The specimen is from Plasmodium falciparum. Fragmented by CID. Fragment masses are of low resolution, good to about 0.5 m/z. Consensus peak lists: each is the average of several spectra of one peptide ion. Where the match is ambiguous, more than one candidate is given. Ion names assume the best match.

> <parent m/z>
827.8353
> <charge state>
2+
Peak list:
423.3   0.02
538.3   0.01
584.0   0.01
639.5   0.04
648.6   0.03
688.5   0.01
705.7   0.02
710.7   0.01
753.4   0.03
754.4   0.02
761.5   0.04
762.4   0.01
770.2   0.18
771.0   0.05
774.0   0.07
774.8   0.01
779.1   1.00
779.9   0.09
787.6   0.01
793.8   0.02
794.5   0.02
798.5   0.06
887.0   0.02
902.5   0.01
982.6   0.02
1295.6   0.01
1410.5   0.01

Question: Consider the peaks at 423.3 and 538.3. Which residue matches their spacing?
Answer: Between the peaks lies a gap of 115.0, matching aspartate (D), for which the residue mass is 115.0.

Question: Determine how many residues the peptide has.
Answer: Residue count: 13.

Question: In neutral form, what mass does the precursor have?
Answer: 1653.656 Da, calculated as (m/z − 1.00728) × 2.

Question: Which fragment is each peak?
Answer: y3 +YLK (423.3) | y4 +D (538.3) | y6 +SK (753.4) | y11-H3PO4 (1295.6) | b6-NH3 (770.2) | precursor-H3PO4 2+ (779.1)

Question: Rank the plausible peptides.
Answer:
1. FNES[+79.9663]DNDSKDYLK (0.99)

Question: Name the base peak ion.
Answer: m/z 779.1 is labelled precursor-H3PO4 2+, which refers to the whole peptide after loss of phosphoric acid.

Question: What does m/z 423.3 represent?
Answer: The signal at m/z 423.3 corresponds to y3, namely the last 3 residues (YLK), charge 1+.

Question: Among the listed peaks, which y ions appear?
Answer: y3, y4 and y6.